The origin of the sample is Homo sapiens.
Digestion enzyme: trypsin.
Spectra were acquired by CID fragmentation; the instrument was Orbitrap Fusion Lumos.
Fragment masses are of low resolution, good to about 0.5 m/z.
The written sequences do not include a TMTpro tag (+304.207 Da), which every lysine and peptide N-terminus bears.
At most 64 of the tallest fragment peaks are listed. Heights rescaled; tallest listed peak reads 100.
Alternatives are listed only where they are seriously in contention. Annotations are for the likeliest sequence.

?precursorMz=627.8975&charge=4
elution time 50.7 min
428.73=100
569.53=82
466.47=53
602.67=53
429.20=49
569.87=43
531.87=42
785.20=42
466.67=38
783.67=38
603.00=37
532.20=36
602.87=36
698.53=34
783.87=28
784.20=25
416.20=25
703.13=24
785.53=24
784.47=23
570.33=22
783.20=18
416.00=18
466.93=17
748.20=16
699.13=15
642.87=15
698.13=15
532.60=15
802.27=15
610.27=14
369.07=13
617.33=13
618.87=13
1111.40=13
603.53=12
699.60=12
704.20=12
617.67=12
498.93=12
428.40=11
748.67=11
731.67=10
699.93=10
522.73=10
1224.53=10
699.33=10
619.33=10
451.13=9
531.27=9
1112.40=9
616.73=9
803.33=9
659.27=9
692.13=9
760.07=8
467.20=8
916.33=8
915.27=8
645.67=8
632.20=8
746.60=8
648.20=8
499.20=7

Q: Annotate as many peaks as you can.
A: y4 = 416.20; y5 = 531.27; y6 = 632.20; y7 = 703.13; y8 = 802.27; y9 = 915.27; y11 = 1111.40; y12 = 1224.53; b1++ = 369.07; b3++ = 642.87; b7+++ = 569.53; b8+++ = 602.67; b11+++ = 698.53; y7 isotope = 704.20; y8 isotope = 803.33; y11 isotope = 1112.40

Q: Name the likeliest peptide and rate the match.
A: KKDIPVLVATDVAAR, secure

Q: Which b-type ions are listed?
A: b1, b3, b7, b8 and b11.

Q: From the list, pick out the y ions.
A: y4, y5, y6, y7, y8, y9, y11 and y12.

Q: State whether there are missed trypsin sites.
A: 2 left uncut: after K1 and K2.